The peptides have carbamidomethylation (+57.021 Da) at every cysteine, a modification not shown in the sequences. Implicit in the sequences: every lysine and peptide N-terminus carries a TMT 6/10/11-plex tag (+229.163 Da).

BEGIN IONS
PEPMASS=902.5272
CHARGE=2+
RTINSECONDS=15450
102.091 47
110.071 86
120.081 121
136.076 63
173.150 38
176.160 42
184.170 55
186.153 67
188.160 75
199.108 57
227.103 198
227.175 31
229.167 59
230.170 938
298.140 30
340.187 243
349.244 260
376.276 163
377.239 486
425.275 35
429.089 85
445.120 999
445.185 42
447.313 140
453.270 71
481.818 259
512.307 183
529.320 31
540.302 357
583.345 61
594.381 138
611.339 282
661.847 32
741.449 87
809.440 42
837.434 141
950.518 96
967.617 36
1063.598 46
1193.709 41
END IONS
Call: FYAPELLFFAK 0.99
Chemical formula: C86[13C]8H136N14[15N]2O19
Error: +1.2 ppm
Cleavages seen: 9 of 10
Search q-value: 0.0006
From protein: Albumin (ALB, P02768)
Species: Homo sapiens
Observed mass: 1803.040 Da
Peak annotations: {"230.170": "tag ion", "377.239": "b(1)", "540.302": "b(2)", "611.339": "b(3)", "349.244": "a(1)", "340.187": "int PEL", "227.103": "int PE", "512.307": "a(2)", "376.276": "y(1)", "837.434": "b(5)", "447.313": "y(2)", "594.381": "y(3)", "120.081": "immonium F", "950.518": "b(6)", "741.449": "y(4)", "453.270": "int PELL", "136.076": "immonium Y", "583.345": "a(3)", "199.108": "int PE-CO", "1063.598": "b(7)", "809.440": "a(5)", "1193.709": "y(8)", "967.617": "y(6)", "227.175": "int LL", "298.140": "int APE"}

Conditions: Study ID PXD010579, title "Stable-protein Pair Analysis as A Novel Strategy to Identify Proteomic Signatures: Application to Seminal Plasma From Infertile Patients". The sample was prepared from Homo sapiens. Cell-free seminal plasma; reduction with TCEP, alkylation with IAA, acetone precipitation, trypsin digestion; TMT 10-plex labelling, C18 clean-up; nano-LC C18 320 min gradient on LTQ-Orbitrap Velos, positive mode, top-50 HCD MS2. Sample conditions: material: seminal plasma. Cleaved with trypsin. How were the spectra acquired? On LTQ Orbitrap Velos, using HCD.